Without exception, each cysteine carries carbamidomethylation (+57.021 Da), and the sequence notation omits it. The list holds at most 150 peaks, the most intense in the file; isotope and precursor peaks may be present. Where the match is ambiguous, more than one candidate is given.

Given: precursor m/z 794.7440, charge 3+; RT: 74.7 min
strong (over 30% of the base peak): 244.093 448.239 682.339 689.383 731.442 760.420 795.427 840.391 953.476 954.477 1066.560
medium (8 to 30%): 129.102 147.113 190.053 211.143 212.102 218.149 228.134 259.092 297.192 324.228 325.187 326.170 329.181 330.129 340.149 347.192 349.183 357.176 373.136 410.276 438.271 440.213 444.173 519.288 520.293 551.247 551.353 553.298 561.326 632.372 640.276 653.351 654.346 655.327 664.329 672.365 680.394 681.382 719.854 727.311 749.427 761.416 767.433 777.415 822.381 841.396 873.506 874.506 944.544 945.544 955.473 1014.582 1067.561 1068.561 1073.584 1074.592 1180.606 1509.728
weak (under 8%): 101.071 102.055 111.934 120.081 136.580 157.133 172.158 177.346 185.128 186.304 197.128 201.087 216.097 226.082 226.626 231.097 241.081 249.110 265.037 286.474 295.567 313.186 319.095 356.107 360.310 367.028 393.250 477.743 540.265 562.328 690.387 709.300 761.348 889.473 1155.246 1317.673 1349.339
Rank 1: (ac)-M(ox)ELAHSLLLNEEALAQITEAK
P(correct): 0.99
Modifications: acetylation on the N-terminus and oxidation on M1 | Chemical formula: C103H172N26O36S | Calculated monoisotopic mass: 2381.2148 Da | Mass error: -2.0 ppm | Protein's organism: Homo sapiens | Precursor neutral mass: 2381.210 Da
Identified fragments: 953.476 is b8 | 760.420 is y7 | 840.391 is b7 | 448.239 is y4 | 954.477 is b8 isotope | 244.093 is internal-NE | 1066.560 is b9 | 689.383 is y6 | 944.544 is y9 | 873.506 is y8 | 1067.561 is b9 isotope | 761.416 is y7 isotope | 655.327 is b11^2 | 190.053 is b1 | 561.326 is y5 | 822.381 is b7-H2O | 218.149 is y2 | 945.544 is y9 isotope | 1073.584 is y10 | 228.134 is internal-LN | 874.506 is y8 isotope | 1180.606 is b10 | 373.136 is internal-NEE | 444.173 is internal-NEEA | 727.311 is b6 | 347.192 is y3 | 640.276 is b5 | 329.181 is y3-H2O | 357.176 is internal-LNE | 841.396 is b7 isotope | 147.113 is y1 | 1074.592 is y10 isotope | 259.092 is internal-EE | 1068.561 is b9 2nd isotope | 129.102 is y1-H2O | 672.365 is y6-NH3 | 330.129 is internal-EEA | 955.473 is b8 2nd isotope | 1509.728 is b13 | 719.854 is b12^2 | 562.328 is y5 isotope | 313.186 is internal-LAQ | 185.128 is internal-LA | 201.087 is internal-EA | 319.095 is b2 | 226.082 is internal-NE-H2O | 241.081 is internal-EE-H2O | 231.097 is internal-TE | 709.300 is b6-H2O | 889.473 is b8-CH4SO | 690.387 is y6 isotope | 157.133 is internal-LA-CO | 216.097 is internal-NE-CO | 102.055 is imm. E | 101.071 is imm. Q

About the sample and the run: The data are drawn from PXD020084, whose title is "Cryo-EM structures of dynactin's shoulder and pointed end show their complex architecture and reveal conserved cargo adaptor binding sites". The analysed material came from Homo sapiens. The sample: run type: fraction series; material: purified dynactin complex from brain; treatment: BS3 crosslinking; dose: 1.5 mM BS3; time: 2 hours crosslinking at 4 °C; extract: peptide size exclusion crosslink enrichment; fraction: SEC fraction 10. The digesting enzyme was trypsin. The instrument was Orbitrap Fusion Lumos.